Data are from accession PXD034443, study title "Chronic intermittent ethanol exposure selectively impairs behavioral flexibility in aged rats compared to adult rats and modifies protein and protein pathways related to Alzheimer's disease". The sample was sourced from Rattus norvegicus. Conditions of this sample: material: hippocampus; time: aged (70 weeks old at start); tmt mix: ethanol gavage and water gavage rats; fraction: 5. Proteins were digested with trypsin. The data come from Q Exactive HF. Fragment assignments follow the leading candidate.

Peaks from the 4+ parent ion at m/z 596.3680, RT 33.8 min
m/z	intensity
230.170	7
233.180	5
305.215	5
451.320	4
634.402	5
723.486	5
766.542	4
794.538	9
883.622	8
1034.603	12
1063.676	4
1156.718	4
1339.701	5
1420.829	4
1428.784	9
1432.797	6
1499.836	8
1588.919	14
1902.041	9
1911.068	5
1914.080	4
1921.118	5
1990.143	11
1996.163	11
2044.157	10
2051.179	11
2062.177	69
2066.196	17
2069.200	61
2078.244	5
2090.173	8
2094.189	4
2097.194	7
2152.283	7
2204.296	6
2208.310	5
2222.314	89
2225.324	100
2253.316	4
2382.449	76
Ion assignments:
y1: 451.32
y2: 883.62
y5: 1156.72
y7: 1420.83
y9: 1588.92
b2: 794.54
b5: 1063.68
b9: 1499.84
a2: 766.54
parent: 2382.45
whole tag: 305.22
Candidate: [TMTpro]-GK[TMTpro]PATYTGDK[TMTpro]K[TMTpro]
Confidence: 90%
Alternatives: none close
Modified residues: a TMTpro tag on the N-terminus, a TMTpro tag on K2, a TMTpro tag on K10 and a TMTpro tag on K11
Precursor error: +0.2 ppm
Explained intensity: 22%
Organism: Rattus norvegicus
Precursor neutral mass: 2381.443 Da